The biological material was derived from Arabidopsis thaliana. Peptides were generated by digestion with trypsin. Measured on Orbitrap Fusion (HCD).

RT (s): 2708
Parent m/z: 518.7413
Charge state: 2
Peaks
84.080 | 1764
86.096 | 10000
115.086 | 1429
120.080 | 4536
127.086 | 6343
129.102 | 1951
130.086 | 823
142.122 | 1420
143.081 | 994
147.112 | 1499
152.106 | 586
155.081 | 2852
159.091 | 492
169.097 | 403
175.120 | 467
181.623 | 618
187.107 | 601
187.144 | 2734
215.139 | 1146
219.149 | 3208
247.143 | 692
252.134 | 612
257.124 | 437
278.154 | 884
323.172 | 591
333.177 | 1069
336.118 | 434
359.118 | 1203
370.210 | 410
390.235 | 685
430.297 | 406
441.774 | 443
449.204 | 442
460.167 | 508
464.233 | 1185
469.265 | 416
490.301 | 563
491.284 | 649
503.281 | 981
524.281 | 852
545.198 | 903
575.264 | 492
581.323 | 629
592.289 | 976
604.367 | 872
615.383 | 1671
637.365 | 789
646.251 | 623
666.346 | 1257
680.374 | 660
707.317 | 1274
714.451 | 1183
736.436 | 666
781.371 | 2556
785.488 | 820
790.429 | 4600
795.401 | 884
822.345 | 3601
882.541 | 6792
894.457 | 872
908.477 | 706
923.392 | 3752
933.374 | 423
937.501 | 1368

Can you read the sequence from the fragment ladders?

The precursor at m/z 518.7413, charge 2+, has a neutral mass of 1035.468 Da.

Stepping through the y ions from the C-terminus, beginning from water plus a proton (19.018):
y1 147.112: +128.094 = K
y2 278.154: +131.042 = M
y3 464.233: +186.079 = W
y4 592.289: +128.056 = Q
y5 707.317: +115.028 = D
y6 822.345: +115.028 = D
y7 923.392: +101.047 = T
Taking the last y ion from MH+ leaves 113.08 = L/I

This spectrum was matched to LTDDQWMK, which has a computed mass of 1035.470 Da. Telling L from I takes more than these masses.

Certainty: 0.99
Fragment ions:
147.112 y1
278.154 y2
464.233 y3
592.289 y4
707.317 y5
822.345 y6
923.392 y7
215.139 b2
129.102 y1-H2O
130.086 y1-NH3
575.264 y4-NH3
187.144 a2
359.118 internal DDQ
460.167 internal TDDQ
545.198 internal DDQW
84.080 imm(K-NH3)
86.096 imm(L/I)
159.091 imm(W)